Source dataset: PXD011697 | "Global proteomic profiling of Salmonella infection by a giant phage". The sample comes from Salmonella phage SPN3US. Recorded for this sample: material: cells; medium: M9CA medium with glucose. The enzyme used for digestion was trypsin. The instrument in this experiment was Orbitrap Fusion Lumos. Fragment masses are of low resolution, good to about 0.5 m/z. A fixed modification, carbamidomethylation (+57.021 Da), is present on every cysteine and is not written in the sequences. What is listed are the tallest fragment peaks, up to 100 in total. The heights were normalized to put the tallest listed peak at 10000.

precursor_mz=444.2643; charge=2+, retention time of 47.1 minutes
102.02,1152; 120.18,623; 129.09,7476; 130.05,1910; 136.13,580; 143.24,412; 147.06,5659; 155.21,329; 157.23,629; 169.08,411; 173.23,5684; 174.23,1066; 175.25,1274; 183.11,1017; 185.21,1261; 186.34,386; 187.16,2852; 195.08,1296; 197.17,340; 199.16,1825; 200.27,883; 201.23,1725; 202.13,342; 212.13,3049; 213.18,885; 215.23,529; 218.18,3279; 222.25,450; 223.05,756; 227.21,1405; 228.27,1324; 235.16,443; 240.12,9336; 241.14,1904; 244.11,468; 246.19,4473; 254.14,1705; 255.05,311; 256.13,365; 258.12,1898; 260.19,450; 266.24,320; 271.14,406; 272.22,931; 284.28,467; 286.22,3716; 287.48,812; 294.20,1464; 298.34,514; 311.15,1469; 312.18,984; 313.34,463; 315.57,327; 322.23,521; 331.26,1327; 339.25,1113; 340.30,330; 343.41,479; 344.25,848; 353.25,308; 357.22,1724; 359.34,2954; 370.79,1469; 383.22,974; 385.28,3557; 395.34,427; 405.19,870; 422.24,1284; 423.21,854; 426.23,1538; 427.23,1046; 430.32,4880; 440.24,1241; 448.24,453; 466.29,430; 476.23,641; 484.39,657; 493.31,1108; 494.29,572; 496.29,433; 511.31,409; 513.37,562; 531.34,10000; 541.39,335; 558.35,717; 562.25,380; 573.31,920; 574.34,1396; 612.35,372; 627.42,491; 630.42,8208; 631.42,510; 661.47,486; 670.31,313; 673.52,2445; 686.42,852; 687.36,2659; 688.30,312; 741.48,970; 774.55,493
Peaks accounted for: y1 = 147.06, y2 = 246.19, y3 = 359.34, y4 = 430.32, y5 = 531.34, y6 = 630.42, b2 = 258.12, b3 = 357.22, y1-H2O = 129.09, y5-H2O = 513.37, y6-H2O = 612.35, b2-H2O = 240.12, b3-H2O = 339.25, b4-H2O = 440.24, b5-H2O = 511.31, a1 = 102.02, b7 or y7-NH3 = 741.48, y6 isotope = 631.42
Putative IDs:
1. EQVTALVK (firm, 99%)
PTMs: none; Chemical formula: C39H70N10O13; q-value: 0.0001; Observed mass: 886.514 Da